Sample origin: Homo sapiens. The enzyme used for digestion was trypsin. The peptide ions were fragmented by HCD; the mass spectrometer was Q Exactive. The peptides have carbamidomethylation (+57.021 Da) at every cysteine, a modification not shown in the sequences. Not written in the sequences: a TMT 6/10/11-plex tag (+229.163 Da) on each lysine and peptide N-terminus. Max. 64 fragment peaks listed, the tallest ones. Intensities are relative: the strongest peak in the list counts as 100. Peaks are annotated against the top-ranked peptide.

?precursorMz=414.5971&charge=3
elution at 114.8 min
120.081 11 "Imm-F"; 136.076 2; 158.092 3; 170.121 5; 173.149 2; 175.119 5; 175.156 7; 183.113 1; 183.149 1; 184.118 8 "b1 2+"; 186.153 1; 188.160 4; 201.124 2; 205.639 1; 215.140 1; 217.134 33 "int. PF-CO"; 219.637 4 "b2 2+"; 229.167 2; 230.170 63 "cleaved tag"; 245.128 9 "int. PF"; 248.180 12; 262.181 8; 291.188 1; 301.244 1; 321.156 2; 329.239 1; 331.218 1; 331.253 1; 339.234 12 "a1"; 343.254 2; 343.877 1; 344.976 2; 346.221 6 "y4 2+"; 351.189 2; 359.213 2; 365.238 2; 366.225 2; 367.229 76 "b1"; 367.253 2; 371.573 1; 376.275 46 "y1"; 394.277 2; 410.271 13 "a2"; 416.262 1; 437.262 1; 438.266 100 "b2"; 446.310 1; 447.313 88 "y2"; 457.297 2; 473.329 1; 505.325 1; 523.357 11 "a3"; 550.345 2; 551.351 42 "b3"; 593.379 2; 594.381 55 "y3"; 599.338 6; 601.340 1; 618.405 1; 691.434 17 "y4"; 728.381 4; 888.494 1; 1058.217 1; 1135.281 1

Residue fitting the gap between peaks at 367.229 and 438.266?
Peak-to-peak difference 71.037; matches alanine (A), residue mass 71.037.

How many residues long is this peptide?
Number of residues: 7.

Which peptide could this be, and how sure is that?
HALPFAK - firm, 99%